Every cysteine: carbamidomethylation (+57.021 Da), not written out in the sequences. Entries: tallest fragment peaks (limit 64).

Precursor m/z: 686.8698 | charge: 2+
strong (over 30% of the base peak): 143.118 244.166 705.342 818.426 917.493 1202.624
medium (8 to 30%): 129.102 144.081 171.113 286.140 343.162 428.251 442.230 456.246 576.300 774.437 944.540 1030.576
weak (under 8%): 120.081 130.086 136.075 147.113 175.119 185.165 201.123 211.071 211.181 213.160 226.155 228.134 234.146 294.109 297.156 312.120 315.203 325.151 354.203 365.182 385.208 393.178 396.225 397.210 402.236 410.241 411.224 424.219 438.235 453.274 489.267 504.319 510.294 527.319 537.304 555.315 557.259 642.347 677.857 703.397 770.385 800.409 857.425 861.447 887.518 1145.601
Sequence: GIGDLVLESSSAPK
How sure: 99%
Other possibilities: none
PTMs: none | Precursor mass error: +0.4 ppm | Intensity explained: 75% | Bonds covered: 12 of 13 | From protein: Thioredoxin domain-containing protein (KIW84_011276, A0A9D5BEL6) | Residues: 190-203 | Order not fixed by the main ion series: G1-I2
Fragment ions: 129.102 = y1-H2O, 130.086 = y1-NH3, 143.118 = a2, 147.113 = y1, 171.113 = b2, 185.165 = int. LV-CO, 213.160 = int. LV, 226.155 = y2-H2O, 228.134 = b3, 244.166 = y2, 286.140 = int. IGD, 315.203 = y3, 325.151 = b4-H2O, 343.162 = b4, 385.208 = y4-NH3, 402.236 = y4, 428.251 = a5, 438.235 = b5-H2O, 456.246 = b5, 489.267 = y5, 527.319 = a6, 537.304 = b6-H2O, 555.315 = b6, 576.300 = y6, 705.342 = y7, 800.409 = y8-H2O, 818.426 = y8, 917.493 = y9, 1030.576 = y10, 1145.601 = y11, 1202.624 = y12

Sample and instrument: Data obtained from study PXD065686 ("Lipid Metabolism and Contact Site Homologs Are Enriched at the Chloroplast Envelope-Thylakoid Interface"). Organism: Lathyrus oleraceus. Sample conditions: material: chloroplast membrane fraction; extract: sucrose gradient membrane fraction, in-gel tryptic digest. The sample was digested using trypsin. Mass spectrometer: Orbitrap Eclipse.